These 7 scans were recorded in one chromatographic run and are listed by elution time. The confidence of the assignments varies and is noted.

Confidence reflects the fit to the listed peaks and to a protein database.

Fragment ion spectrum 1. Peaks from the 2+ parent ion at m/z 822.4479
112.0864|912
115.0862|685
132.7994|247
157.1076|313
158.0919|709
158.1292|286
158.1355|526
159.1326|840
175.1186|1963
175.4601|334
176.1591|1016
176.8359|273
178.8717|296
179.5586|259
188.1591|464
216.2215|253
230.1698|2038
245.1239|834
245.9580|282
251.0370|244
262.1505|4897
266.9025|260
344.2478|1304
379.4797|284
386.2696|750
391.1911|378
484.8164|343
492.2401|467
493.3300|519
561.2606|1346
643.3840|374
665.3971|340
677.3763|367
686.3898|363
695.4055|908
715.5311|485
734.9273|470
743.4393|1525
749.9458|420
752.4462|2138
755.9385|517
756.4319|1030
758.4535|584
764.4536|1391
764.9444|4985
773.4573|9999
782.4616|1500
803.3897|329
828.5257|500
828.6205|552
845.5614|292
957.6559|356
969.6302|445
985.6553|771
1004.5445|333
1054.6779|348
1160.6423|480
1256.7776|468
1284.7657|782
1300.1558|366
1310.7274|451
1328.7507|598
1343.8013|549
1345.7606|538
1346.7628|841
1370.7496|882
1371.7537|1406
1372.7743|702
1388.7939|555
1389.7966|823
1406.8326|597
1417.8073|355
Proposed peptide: (tmt)-RK(tmt)LES(ph)TESR
Reliability: 98%
Molecular formula: C60[13C]8H121N18[15N]2O24P
Monoisotopic mass: 1642.8809 Da
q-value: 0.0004
Protein: Prelamin-A/C (LMNA, P02545)
Species: Homo sapiens
Order not shown by the fragments: K2-E4
Peak annotations:
ion	m/z
precursor-H3PO4++	773.4573
y(2)	262.1505
tag ion	230.1698
y(1)	175.1186
y(5)-H3PO4	561.2606
imm R-NH3	112.0864
y(2)-NH3	245.1239
b(7)-H3PO4	1284.7657
b(4)	985.6553
b(1)	386.2696
y(1)-NH3	158.0919
a(3)	828.6205
b(4)++	493.3300
a(2)	715.5311
y(8)-H3PO4	1160.6423
y(4)	492.2401
y(3)	391.1911
a(4)	957.6559
b(5)-H3PO4	1054.6779
b(4)-NH3++	484.8164
y(7)-H3PO4	803.3897
y(1)-H2O	157.1076

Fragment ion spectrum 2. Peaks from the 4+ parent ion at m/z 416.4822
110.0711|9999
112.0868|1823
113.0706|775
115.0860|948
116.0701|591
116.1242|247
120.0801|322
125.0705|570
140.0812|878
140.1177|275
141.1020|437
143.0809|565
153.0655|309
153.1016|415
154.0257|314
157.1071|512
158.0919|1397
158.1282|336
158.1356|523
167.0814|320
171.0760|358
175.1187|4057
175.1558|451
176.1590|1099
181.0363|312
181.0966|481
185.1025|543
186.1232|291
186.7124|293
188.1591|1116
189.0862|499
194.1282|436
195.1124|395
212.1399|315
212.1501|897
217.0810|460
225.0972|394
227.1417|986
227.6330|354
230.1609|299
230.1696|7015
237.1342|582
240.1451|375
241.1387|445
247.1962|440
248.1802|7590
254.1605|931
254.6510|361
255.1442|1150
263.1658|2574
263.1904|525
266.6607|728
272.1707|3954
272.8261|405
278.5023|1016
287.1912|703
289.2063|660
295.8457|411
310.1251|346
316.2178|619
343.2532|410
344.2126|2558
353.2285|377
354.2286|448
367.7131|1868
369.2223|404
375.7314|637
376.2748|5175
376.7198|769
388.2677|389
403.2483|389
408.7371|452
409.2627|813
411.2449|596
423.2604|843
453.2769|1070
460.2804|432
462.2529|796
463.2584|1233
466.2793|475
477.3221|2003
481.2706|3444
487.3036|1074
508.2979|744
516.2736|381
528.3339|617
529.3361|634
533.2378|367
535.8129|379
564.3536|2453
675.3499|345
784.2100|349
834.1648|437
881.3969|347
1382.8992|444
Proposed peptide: (tmt)-NHIRT(ph)PASTK(tmt)
Reliability: 98%
Molecular formula: C63[13C]8H122N19[15N]2O22P
Monoisotopic mass: 1661.9020 Da
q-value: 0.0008
Protein: Ankyrin repeat and KH domain-containing protein 1 (ANKHD1, Q8IWZ3)
Species: Homo sapiens
Order not shown by the fragments: I3-R4, T5-A7
Peak annotations:
ion	m/z
imm H	110.0711
tag ion	230.1696
y(1)	376.2748
b(2)	481.2706
b(1)	344.2126
y(3)	564.3536
y(2)	477.3221
imm R-NH3	112.0868
b(2)-H2O	463.2584
a(2)	453.2769
b(4)++	375.7314
a(1)	316.2178
b(2)++	241.1387
y(2)-H2O++	230.1609

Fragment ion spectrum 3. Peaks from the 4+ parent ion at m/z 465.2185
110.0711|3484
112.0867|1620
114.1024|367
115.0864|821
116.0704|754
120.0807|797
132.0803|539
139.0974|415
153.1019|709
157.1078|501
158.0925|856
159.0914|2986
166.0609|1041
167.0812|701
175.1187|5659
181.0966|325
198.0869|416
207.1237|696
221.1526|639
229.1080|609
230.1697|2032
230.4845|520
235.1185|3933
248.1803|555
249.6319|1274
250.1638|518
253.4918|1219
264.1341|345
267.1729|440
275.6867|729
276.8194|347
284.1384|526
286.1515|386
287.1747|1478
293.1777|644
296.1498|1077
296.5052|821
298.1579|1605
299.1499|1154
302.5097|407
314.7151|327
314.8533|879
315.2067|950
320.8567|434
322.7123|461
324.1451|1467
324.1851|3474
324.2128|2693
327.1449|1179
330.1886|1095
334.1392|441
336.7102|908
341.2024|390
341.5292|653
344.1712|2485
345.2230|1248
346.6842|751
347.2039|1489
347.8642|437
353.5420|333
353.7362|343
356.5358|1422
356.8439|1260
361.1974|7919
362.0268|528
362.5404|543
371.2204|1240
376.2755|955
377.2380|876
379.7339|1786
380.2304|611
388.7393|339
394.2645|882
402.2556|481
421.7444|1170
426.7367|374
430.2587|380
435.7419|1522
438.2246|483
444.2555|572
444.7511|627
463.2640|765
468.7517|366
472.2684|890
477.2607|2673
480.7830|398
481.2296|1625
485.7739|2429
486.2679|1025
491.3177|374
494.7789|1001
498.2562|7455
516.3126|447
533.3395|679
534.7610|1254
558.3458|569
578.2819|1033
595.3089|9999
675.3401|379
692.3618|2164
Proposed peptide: (tmt)-FRRS(ph)ET(ph)PPHWR
Reliability: 99%
Molecular formula: C74[13C]4H119N24[15N]O24P2
Monoisotopic mass: 1856.8440 Da
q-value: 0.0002
Protein: Peptidyl-prolyl cis-trans isomerase G (PPIG, Q13427)
Species: Homo sapiens
Order not shown by the fragments: E5-T6
Peak annotations:
ion	m/z
y(4)	595.3089
y(2)	361.1974
y(3)	498.2562
y(1)	175.1187
int. PH	235.1185
imm H	110.0711
imm W	159.0914
y(2)-NH3	344.1712
y(5)	692.3618
tag ion	230.1697
b(4)-H3PO4++	379.7339
y(3)-NH3	481.2296
imm R-NH3	112.0867
y(4)++	298.1579
int. HW	324.1451
y(3)++	249.6319
b(6)-H3PO4++	534.7610
b(3)++	345.2230
int. HW-CO	296.1498
y(4)-NH3	578.2819
b(3)-NH3++	336.7102
b(1)	377.2380
y(1)-NH3	158.0925
imm F	120.0807
y(5)++	346.6842
int. PH-CO	207.1237
b(2)	533.3395
b(5)-H3PO4++	444.2555
b(3)+++	230.4845
y(1)-H2O	157.1078
b(2)-NH3	516.3126
b(2)++	267.1729
b(4)+++	286.1515
y(5)-NH3	675.3401

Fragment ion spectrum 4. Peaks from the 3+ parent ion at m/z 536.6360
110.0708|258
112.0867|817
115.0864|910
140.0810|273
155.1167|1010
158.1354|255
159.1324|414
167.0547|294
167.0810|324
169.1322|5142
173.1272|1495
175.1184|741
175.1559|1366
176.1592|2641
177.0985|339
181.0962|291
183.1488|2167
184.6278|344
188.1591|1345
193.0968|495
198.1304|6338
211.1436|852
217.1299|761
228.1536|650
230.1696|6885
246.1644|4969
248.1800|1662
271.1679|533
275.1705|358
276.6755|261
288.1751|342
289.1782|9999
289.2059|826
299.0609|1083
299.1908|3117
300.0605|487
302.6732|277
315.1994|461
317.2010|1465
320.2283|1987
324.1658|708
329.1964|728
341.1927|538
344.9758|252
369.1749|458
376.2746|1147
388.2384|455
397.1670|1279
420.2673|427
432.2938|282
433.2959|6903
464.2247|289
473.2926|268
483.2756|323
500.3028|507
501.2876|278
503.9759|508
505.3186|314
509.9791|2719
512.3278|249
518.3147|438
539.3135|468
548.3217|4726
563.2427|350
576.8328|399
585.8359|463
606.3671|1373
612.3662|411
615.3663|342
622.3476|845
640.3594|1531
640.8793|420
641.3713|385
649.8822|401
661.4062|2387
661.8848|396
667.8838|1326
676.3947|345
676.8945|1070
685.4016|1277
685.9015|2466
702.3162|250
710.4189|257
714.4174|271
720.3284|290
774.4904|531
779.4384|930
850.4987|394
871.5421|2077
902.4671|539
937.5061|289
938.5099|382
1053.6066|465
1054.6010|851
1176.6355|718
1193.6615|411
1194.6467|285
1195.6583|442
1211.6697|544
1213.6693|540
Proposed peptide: (tmt)-S(ph)PSRPILDGK(tmt)
Reliability: 99%
Molecular formula: C62[13C]8H121N16[15N]2O22P
Monoisotopic mass: 1606.8850 Da
Protein: Oligophrenin-1 (OPHN1, O60890)
Species: Homo sapiens
Order not shown by the fragments: P2-R4
Peak annotations:
ion	m/z
y(2)	433.2959
tag ion	230.1696
y(3)	548.3217
y(4)	661.4062
y(6)	871.5421
y(9)++	606.3671
b(1)	397.1670
y(1)	376.2746
imm R-NH3	112.0867
int. PSR	341.1927
y(5)	774.4904
precursor-H3PO4+++	503.9759
b(8)-H3PO4++	539.3135
b(3)-H2O	563.2427
b(3)-H3PO4	483.2756
y(7)-H2O++	505.3186
b(4)-NH3	720.3284

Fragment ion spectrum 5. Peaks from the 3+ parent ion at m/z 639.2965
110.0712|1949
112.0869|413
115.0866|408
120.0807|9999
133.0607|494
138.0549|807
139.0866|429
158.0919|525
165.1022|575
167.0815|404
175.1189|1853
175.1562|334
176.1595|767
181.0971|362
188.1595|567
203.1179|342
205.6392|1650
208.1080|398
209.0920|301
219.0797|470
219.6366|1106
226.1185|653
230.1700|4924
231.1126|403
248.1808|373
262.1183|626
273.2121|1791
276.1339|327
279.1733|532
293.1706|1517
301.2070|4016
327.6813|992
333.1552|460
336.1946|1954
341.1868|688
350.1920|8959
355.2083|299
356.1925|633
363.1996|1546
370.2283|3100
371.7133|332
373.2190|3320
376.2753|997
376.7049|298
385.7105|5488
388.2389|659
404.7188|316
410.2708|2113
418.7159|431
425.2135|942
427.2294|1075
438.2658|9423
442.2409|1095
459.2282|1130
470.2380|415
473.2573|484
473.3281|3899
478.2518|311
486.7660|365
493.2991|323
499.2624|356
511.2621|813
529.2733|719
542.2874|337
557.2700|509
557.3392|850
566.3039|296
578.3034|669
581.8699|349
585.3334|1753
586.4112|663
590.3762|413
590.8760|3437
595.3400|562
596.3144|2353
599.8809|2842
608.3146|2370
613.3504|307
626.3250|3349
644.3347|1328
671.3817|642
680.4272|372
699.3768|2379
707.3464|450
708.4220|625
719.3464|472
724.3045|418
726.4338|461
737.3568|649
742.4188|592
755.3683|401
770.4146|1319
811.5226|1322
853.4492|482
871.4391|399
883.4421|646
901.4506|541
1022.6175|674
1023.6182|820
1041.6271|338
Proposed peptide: (tmt)-AHFNAM(ox)FQPSS(ph)PTR
Reliability: 95%
Molecular formula: C78[13C]4H124N22[15N]O26PS
Monoisotopic mass: 1914.8651 Da
Protein: General transcription factor 3C polypeptide 2 (GTF3C2, Q8WUA4)
Species: Homo sapiens
Order not shown by the fragments: F7-Q8, P9-S11, P12-T13
Peak annotations:
ion	m/z
imm F	120.0807
b(2)	438.2658
b(4)++	350.1920
b(5)++	385.7105
tag ion	230.1700
b(1)	301.2070
y(6)-H3PO4	626.3250
y(3)	373.2190
b(4)	699.3768
a(2)	410.2708
imm H	110.0712
y(1)	175.1189
a(1)	273.2121
b(3)	585.3334
b(3)++	293.1706
b(5)	770.4146
b(6)++	459.2282
b(2)++	219.6366
y(4)-H3PO4	442.2409
a(3)	557.3392
y(5)-H3PO4	529.2733
b(4)-H2O++	341.1868
int. QP	226.1185
a(4)	671.3817
y(3)-NH3	356.1925
int. FN	262.1183
a(5)	742.4188
y(8)-H3PO4	901.4506
y(1)-NH3	158.0919
b(6)-CH4SO	853.4492
int. AM(ox)	219.0797
int. FNA	333.1552
y(6)	724.3045
imm R-NH3	112.0869
int. FQ	276.1339
y(3)-H2O	355.2083
b(5)-H2O++	376.7049

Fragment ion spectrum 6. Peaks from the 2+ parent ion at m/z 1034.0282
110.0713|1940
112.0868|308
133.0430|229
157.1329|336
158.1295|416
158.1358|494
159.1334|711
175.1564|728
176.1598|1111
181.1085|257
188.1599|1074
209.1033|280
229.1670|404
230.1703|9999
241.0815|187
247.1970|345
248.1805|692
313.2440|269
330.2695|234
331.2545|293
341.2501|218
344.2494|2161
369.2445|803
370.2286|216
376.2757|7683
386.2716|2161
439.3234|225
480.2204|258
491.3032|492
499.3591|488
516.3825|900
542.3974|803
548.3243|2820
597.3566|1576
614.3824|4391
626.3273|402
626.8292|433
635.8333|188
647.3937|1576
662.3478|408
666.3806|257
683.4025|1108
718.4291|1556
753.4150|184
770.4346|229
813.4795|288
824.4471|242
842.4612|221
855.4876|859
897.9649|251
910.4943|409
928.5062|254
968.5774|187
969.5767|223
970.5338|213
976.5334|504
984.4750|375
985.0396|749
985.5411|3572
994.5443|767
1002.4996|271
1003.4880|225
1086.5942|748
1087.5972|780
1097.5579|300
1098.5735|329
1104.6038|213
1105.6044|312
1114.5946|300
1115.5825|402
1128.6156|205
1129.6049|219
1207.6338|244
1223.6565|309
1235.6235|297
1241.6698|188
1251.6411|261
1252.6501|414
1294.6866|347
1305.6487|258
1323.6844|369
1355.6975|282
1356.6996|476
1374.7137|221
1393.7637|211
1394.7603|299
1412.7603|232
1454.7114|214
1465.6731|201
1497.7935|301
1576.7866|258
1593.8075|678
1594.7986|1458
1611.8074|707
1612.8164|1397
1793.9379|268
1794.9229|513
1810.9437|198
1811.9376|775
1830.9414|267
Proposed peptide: (tmt)-RLDS(ph)SAC(cam)LHAVGDK(tmt)
Reliability: 55%
Next best: (tmt)-RLDSS(ph)AC(cam)LHAVGDK(tmt) [45%]
Protein: Glutamine--fructose-6-phosphate aminotransferase [isomerizing] 2 (GFPT2, O94808)
Species: Homo sapiens
Peak annotations (first sequence):
ion	m/z
tag ion	230.1703
y(1)	376.2757
b(3)	614.3824
y(3)	548.3243
b(1)	386.2716
imm H	110.0713
b(3)-NH3	597.3566
y(4)	647.3937
y(5)	718.4291
b(4)-H3PO4	683.4025
y(6)	855.4876
precursor-H3PO4++	985.0396
b(13)-H3PO4	1593.8075
y(2)	491.3032
b(2)	499.3591
b(9)-H3PO4++ iso1	626.8292
b(9)-H3PO4++	626.3273
imm R-NH3	112.0868
b(8)-H3PO4	1114.5946
y(11)-H3PO4	1355.6975
b(9)-H3PO4	1251.6411
imm C(cam)	133.0430
b(5)-H3PO4	770.4346
y(7) iso1	969.5767
y(7)	968.5774

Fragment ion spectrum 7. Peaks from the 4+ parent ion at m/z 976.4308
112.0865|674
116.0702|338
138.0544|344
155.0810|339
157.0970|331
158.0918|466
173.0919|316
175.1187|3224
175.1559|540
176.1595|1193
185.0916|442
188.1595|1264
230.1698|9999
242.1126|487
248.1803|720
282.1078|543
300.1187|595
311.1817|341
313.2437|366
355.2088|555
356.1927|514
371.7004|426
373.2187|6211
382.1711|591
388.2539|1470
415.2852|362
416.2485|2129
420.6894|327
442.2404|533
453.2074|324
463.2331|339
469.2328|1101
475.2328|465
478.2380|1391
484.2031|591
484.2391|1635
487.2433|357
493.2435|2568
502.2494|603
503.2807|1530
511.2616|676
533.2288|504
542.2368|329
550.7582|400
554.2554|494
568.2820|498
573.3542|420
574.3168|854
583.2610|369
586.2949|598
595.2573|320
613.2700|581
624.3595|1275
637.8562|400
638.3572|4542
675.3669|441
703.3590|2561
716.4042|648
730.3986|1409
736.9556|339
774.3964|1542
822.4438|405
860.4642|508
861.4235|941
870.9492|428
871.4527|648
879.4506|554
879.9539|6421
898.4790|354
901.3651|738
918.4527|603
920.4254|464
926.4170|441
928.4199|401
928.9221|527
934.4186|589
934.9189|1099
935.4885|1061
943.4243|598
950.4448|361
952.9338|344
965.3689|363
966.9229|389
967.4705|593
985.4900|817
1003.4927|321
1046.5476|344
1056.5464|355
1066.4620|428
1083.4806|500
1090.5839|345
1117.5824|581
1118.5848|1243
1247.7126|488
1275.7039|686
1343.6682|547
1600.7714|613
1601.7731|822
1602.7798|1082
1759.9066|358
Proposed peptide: (tmt)-WSAEASGK(tmt)PSPSDPGS(ph)GTATM(ox)MNSSSRGSS(ph)PTR
Reliability: 30%
Next best: (tmt)-WSAEASGK(tmt)PSPSDPGSGTAT(ph)M(ox)MNSSSRGSS(ph)PTR [25%]; (tmt)-WSAEASGK(tmt)PSPSDPGSGT(ph)ATM(ox)MNSSSRGSS(ph)PTR [20%]
Peak annotations (first sequence):
ion	m/z
tag ion	230.1698
b(13)++	879.9539
y(3)	373.2187
b(8)++	638.3572
y(1)	175.1187
b(4)	703.3590
b(1)	416.2485
b(5)	774.3964
b(2)	503.2807
a(1)	388.2539
b(10)++	730.3986
b(6)	861.4235
b(3)	574.3168
b(8)	1275.7039
imm R-NH3	112.0865
b(13)-H2O++ iso1	871.4527
b(7)	918.4527
y(10)-H3PO4++	502.2494
y(6)-H3PO4	586.2949
int. PSD	300.1187
int. PSPSD	484.2031
y(3)-H2O	355.2088
int. PSD-H2O	282.1078
y(4)-H3PO4	442.2404
y(3)-NH3	356.1927
a(8)	1247.7126
y(1)-NH3	158.0918
int. PS	185.0916
a(4)	675.3669
b(13)-H2O++	870.9492
y(7)-H3PO4++	371.7004
int. ASGK(tmt)	573.3542
b(12)++	822.4438
int. GK(tmt)	415.2852
int. PG	155.0810
int. PS-CO	157.0970
y(10)-H2O++	542.2368
y(7)++	420.6894
y(10)-H3PO4	1003.4927
int. TA	173.0919

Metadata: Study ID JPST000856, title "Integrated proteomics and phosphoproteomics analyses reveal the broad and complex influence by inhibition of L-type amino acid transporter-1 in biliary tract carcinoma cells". Source species: Homo sapiens. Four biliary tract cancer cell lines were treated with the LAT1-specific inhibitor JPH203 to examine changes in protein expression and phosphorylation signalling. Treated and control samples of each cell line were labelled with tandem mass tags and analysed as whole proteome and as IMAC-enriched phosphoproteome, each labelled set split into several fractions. Recorded for this sample: strain: KKU-100; material: biliary tract cancer cells; extract: IMAC phosphopeptide enrichment. Digestion enzyme: trypsin. What were the spectra measured on? Q Exactive.